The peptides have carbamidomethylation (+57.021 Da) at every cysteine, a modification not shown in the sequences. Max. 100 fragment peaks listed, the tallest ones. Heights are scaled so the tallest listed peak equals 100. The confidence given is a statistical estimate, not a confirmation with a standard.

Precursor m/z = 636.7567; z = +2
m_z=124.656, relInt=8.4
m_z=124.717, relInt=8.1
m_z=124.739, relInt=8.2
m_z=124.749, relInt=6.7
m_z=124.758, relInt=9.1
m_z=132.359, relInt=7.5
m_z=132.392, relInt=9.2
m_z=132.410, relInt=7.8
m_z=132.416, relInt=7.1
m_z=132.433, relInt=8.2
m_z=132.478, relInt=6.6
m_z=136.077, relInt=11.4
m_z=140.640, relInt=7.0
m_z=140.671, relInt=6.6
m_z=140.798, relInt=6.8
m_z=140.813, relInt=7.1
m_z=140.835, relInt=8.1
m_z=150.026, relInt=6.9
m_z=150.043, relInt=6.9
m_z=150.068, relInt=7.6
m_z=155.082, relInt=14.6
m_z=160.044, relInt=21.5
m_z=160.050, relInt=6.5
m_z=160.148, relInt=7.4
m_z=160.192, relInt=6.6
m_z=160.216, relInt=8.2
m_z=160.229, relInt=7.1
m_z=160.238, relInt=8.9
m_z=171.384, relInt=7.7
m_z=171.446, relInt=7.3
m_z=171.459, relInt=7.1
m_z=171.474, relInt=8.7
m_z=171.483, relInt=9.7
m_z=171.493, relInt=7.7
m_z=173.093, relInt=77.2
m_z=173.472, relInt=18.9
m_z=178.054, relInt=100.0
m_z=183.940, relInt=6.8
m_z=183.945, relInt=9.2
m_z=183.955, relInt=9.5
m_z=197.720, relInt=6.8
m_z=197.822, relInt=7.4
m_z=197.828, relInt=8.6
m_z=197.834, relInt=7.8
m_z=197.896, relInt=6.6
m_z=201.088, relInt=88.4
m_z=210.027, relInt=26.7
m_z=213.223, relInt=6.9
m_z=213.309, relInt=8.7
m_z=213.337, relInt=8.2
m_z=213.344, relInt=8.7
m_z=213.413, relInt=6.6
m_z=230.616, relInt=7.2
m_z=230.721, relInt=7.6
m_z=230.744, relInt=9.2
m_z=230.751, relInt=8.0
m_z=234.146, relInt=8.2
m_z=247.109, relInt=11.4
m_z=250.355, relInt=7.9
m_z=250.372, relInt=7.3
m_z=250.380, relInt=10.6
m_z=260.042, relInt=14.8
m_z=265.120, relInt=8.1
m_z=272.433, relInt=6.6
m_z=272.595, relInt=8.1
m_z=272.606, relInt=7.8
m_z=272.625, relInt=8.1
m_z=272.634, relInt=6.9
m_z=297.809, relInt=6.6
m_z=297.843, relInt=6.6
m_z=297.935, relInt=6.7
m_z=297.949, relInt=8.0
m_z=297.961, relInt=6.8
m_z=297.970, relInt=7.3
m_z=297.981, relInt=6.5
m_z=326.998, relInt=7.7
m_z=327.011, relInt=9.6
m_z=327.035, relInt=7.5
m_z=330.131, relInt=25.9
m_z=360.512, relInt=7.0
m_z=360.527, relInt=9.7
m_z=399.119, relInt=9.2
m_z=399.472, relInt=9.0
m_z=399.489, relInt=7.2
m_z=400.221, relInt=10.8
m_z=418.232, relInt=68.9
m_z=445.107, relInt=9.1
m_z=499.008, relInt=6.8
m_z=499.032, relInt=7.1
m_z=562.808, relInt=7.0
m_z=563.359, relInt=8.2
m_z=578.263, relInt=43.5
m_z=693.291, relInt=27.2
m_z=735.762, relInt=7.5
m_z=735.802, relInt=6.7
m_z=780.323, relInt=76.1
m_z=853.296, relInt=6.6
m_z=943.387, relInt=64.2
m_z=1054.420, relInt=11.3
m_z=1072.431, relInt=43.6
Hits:
* AEEYSDCPSSK, secure, 99%
Mods: only the fixed ones
Elemental formula: C51H77N13O23S
Share of listed intensity explained: 40%
Backbone bonds with an ion: 7 of 10
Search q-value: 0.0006
Protein's organism: Kuenenia stuttgartiensis
Observed mass: 1271.499 Da
Termini: one end was not made by the enzyme
Annotation:
* 136.08 = Y immonium
* 173.09 = a2
* 201.09 = b2
* 234.15 = y2
* 330.13 = b3
* 400.22 = y4-H2O
* 418.23 = y4
* 578.26 = y5
* 693.29 = y6
* 780.32 = y7
* 943.39 = y8
* 1054.42 = y9-H2O
* 1072.43 = y9

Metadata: The biological material was derived from Candidatus Kuenenia stuttgartensis. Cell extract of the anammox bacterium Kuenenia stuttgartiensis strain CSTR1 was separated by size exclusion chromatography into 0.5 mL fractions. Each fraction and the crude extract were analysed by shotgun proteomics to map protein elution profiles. The digestion used trypsin. These are HCD spectra acquired on Orbitrap Fusion.